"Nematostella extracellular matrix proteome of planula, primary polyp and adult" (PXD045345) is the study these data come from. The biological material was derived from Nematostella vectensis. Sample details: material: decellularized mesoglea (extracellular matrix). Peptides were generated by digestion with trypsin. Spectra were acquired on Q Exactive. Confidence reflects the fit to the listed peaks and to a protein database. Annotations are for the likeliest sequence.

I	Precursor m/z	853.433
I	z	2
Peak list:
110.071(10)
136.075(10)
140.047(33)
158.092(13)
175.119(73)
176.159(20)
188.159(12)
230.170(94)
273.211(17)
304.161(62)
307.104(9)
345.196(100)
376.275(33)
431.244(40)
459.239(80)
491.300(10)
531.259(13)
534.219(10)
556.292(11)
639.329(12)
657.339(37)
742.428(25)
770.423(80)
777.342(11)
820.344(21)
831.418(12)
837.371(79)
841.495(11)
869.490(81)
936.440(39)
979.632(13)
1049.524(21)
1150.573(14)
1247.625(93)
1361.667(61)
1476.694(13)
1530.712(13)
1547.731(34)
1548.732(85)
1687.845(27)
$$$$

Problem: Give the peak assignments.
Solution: 345.196 is b1, 230.170 is cleaved tag, 1247.625 is y11, 869.490 is b6, 459.239 is b2, 770.423 is b5, 837.371 is y7, 175.119 is y1, 304.161 is y2, 1361.667 is y12, 431.244 is a2, 936.440 is y8, 657.339 is b4, 742.428 is a5, 820.344 is y7-NH3, 1049.524 is y9, 1150.573 is y10, 158.092 is y1-NH3, 639.329 is b4-H2O, 556.292 is b3, 841.495 is a6, 136.075 is immonium Y, 534.219 is internal PSGYE

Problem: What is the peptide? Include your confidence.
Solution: (tmt)-DNPTIVPSGYEER (secure, 99%)

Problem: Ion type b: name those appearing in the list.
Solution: b1, b2, b3, b4, b5 and b6.

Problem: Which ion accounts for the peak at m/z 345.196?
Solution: m/z 345.196 represents b1, namely the first residue (D), charge 1+.

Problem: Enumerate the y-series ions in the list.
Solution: y1, y2, y7, y8, y9, y10, y11 and y12.

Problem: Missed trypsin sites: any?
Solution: No missed sites.